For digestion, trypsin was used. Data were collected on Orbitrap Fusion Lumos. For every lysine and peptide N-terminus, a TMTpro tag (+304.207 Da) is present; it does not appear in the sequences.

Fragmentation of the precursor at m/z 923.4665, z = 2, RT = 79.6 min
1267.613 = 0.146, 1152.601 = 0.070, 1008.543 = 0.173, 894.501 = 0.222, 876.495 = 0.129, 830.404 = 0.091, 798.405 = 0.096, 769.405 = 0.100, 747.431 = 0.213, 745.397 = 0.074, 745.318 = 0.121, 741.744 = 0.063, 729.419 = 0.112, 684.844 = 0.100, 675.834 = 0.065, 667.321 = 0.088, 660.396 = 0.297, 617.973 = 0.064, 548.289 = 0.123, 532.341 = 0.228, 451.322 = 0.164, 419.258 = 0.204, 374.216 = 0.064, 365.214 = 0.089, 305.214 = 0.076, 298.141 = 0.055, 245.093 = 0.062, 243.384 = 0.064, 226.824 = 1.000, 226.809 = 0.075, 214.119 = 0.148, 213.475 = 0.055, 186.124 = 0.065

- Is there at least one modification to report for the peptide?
  The answer is no.

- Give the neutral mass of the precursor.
  1844.918 Da, found by subtracting 1.00728 from the m/z and multiplying the difference by 2.

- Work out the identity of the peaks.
  660.396 = b3 | 532.341 = b2 | 894.501 = b5 | 747.431 = b4 | 419.258 = b1 | 1008.543 = b6 | 1267.613 = b9 | 876.495 = b5-H2O | 729.419 = b4-H2O | 305.214 = intact tag | 1152.601 = b8

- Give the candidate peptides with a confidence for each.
  NIQSFNSGDTVNVF [99%]

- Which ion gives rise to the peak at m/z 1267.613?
  Assignment for m/z 1267.613: b9, i.e. the first 9 residues (NIQSFNSGD), charge 1+.

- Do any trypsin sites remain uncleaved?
  None.

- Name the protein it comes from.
  Large ribosomal subunit protein bL19 (rplS, Q6ML99), residues 19 to 32.